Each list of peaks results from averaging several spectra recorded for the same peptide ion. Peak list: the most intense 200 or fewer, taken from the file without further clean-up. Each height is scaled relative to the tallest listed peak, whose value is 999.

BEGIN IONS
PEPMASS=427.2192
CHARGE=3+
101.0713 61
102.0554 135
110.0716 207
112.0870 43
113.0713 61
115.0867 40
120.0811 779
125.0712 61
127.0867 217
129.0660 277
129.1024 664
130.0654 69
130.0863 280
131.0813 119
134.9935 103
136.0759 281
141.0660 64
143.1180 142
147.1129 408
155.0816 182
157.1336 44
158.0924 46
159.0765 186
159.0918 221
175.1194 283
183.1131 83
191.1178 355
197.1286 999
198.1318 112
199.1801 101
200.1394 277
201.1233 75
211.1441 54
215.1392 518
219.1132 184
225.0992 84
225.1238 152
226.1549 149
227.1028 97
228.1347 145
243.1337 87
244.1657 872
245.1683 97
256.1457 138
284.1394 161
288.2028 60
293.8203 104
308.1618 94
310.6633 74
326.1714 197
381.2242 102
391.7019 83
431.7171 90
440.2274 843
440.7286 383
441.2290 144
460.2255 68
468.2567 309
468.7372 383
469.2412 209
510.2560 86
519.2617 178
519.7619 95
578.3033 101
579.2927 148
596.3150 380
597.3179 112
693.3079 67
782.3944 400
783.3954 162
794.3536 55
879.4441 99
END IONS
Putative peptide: EITGPWQSHPK
Posterior probability: 0.99
Modifications: none
Theoretical neutral mass: 1278.6357 Da
Intensity explained: 67%
Bonds covered: 9 of 10
Residues the ladder does not order: E1-I2
Marked peaks: y1 147.1129, y2 244.1657, y3 381.2242, y3^2 191.1178, y4 468.2567, y5 596.3150, y6 782.3944, y6^2 391.7019, y7 879.4441, y7^2 440.2274, y8^2 468.7372, y9^2 519.2617, b2 243.1337, y1-H2O 129.1024, y1-NH3 130.0863, y2-H2O 226.1549, y5-H2O 578.3033, y5-NH3 579.2927, y7-NH3^2 431.7171, y8-NH3^2 460.2255, y9-H2O^2 510.2560, b2-H2O 225.1238, b3-H2O 326.1714, a1 102.0554, a2 215.1392, internal-GP-CO 127.0867, internal-TG-CO 131.0813, internal-TG-H2O 141.0660, internal-GP 155.0816, internal-TG 159.0765, internal-SH 225.0992, internal-PW-CO 256.1457, internal-PW 284.1394, imm. Q 101.0713, imm. H 110.0716, imm. W 159.0918, y2 13C 245.1683, y7^2 13C 440.7286, y7^2 13C2 441.2290, y8^2 13C 469.2412, y9^2 13C 519.7619, y5 13C 597.3179, y6 13C 783.3954

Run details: The sample comes from Escherichia coli. Fragmented by HCD.